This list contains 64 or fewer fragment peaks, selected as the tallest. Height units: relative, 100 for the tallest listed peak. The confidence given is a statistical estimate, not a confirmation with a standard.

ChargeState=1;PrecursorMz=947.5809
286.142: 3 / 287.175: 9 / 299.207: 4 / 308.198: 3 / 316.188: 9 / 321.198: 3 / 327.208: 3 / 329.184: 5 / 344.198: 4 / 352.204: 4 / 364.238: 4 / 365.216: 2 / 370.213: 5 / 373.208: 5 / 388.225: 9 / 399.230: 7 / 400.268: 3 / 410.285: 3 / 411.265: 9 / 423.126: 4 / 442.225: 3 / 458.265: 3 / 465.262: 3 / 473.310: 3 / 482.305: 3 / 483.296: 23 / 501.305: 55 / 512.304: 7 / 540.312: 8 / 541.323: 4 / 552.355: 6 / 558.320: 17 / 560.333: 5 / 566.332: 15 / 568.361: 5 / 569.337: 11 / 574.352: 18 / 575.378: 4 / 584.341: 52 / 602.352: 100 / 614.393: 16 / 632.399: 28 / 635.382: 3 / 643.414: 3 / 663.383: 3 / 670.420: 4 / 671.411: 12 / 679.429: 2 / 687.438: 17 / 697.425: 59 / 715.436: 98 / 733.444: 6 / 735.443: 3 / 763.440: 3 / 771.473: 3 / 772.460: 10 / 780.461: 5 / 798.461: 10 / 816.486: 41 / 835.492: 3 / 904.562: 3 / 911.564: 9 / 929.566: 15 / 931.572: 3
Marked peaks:
575.378: y5
632.399: y6
733.444: y7
316.188: b3
373.208: b4
501.305: b5
602.352: b6
715.436: b7
816.486: b8
614.393: y6-H2O
483.296: b5-H2O
584.341: b6-H2O
697.425: b7-H2O
473.310: a5
574.352: a6
687.438: a7
929.566: precursor-H2O
287.175: int. TGK
388.225: int. TGKT
Putative peptide: TLTGKTITL, 99%
Formula: C42H78N10O14 | Theoretical neutral mass: 946.5699 Da | Precursor mass error: +3.9 ppm | Matched intensity: 71% | Backbone bonds with an ion: 7 of 8 | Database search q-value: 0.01 | Measured neutral mass: 946.574 Da

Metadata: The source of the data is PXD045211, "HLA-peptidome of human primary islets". Source organism: Homo sapiens. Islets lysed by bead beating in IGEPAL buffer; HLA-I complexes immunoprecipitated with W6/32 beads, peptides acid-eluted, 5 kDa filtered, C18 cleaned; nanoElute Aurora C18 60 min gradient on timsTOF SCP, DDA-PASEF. Conditions of this sample: material: pancreatic islets; clinical group: non-diabetic donor; treatment: none (untreated); extract: HLA class I-bound peptides (W6/32 immunoprecipitation). Sample preparation did not include digestion with a protease. Instrument used: timsTOF SCP.